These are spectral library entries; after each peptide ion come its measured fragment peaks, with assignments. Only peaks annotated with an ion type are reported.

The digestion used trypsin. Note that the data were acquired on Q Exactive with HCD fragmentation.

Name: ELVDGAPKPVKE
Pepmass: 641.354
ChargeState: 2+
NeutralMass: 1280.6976
msms:
- {m_z: 215.101, ab: 8.4, ann: "VD internal"}
- {m_z: 215.138, ab: 100.0, ann: "a2"}
- {m_z: 225.122, ab: 13.8, ann: "b2-H2O"}
- {m_z: 226.154, ab: 70.9, ann: "PK internal"}
- {m_z: 243.133, ab: 38.3, ann: "b2"}
- {m_z: 244.092, ab: 7.3, ann: "DGA internal"}
- {m_z: 272.123, ab: 16.2, ann: "VDG internal"}
- {m_z: 276.154, ab: 28.5, ann: "y2"}
- {m_z: 324.189, ab: 4.9, ann: "b3-H2O"}
- {m_z: 325.222, ab: 23.0, ann: "KPV internal"}
- {m_z: 422.275, ab: 17.6, ann: "PKPV internal"}
- {m_z: 470.757, ab: 8.9, ann: "y9 2+"}
- {m_z: 472.273, ab: 53.9, ann: "y4"}
- {m_z: 496.236, ab: 5.6, ann: "b5-H2O"}
- {m_z: 520.289, ab: 9.8, ann: "y10 2+"}
- {m_z: 550.367, ab: 15.9, ann: "PKPVK internal"}
- {m_z: 600.365, ab: 4.6, ann: "y5"}
- {m_z: 632.345, ab: 11.4, ann: "precursor-H2O 2+"}
- {m_z: 697.419, ab: 55.1, ann: "y6"}
- {m_z: 768.458, ab: 6.3, ann: "y7"}
- {m_z: 825.476, ab: 34.2, ann: "y8"}
- {m_z: 940.501, ab: 54.7, ann: "y9"}
- {m_z: 1039.569, ab: 29.7, ann: "y10"}
Reliability: 99%

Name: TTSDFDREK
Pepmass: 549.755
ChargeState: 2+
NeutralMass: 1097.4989
msms:
- {m_z: 203.102, ab: 13.7, ann: "b2"}
- {m_z: 272.124, ab: 7.5, ann: "b3-H2O"}
- {m_z: 347.679, ab: 8.0, ann: "y5 2+"}
- {m_z: 415.229, ab: 5.2, ann: "y3-NH3"}
- {m_z: 432.255, ab: 25.6, ann: "y3"}
- {m_z: 439.701, ab: 4.0, ann: "y7-H2O 2+"}
- {m_z: 448.708, ab: 11.4, ann: "y7 2+"}
- {m_z: 499.230, ab: 10.4, ann: "y8 2+"}
- {m_z: 540.750, ab: 4.5, ann: "precursor-H2O 2+"}
- {m_z: 547.282, ab: 14.0, ann: "y4"}
- {m_z: 676.338, ab: 6.9, ann: "y5-H2O"}
- {m_z: 677.321, ab: 6.2, ann: "y5-NH3"}
- {m_z: 694.349, ab: 50.6, ann: "y5"}
- {m_z: 792.346, ab: 4.9, ann: "y6-NH3"}
- {m_z: 809.375, ab: 35.2, ann: "y6"}
- {m_z: 878.397, ab: 14.1, ann: "y7-H2O"}
- {m_z: 879.381, ab: 7.9, ann: "y7-NH3"}
- {m_z: 896.406, ab: 100.0, ann: "y7"}
- {m_z: 997.454, ab: 12.0, ann: "y8"}
Reliability: 99%